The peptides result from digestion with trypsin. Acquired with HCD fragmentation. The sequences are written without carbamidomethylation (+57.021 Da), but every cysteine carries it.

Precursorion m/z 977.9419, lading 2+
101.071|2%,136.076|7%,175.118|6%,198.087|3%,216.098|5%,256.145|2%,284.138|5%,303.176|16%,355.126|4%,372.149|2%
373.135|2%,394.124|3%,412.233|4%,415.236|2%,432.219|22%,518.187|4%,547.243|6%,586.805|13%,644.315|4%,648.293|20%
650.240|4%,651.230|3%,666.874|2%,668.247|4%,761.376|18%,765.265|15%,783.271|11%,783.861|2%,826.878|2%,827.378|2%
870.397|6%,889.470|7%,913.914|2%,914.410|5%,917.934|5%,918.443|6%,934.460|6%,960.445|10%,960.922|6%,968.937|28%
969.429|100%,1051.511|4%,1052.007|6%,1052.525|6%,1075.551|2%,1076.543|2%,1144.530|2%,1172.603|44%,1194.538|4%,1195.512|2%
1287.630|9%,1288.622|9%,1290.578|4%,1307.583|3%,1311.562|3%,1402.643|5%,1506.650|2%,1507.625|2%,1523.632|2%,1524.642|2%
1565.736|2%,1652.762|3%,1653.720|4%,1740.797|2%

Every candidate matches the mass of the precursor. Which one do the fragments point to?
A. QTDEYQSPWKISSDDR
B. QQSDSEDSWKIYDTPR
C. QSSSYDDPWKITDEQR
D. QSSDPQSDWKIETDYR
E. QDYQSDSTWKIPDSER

C - QSSSYDDPWKITDEQR.

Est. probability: 99%
Annotation:
- y1, 175.118
- y2, 303.176
- y3, 432.219
- y4, 547.243
- y5, 648.293
- y6, 761.376
- y7, 889.470
- y8, 1075.551
- y9, 1172.603
- y9++, 586.805
- y10, 1287.630
- y10++, 644.315
- y11, 1402.643
- y12, 1565.736
- y13, 1652.762
- y13++, 826.878
- y14++, 870.397
- y15++, 913.914
- b2, 216.098
- b6, 668.247
- b7, 783.271
- b11, 1307.583
- b2-H2O, 198.087
- b4-H2O, 372.149
- b4-NH3, 373.135
- b6-H2O, 650.240
- b6-NH3, 651.230
- b7-H2O, 765.265
- b13-NH3, 1506.650
- a1, 101.071
- p-H2O++, 968.937
- p-NH3++, 969.429
- int PW-CO, 256.145
- int PW, 284.138
- int YDD, 394.124
- int PWK, 412.233
- immonium Y, 136.076
- y13++ isotope, 827.378
- y10 isotope, 1288.622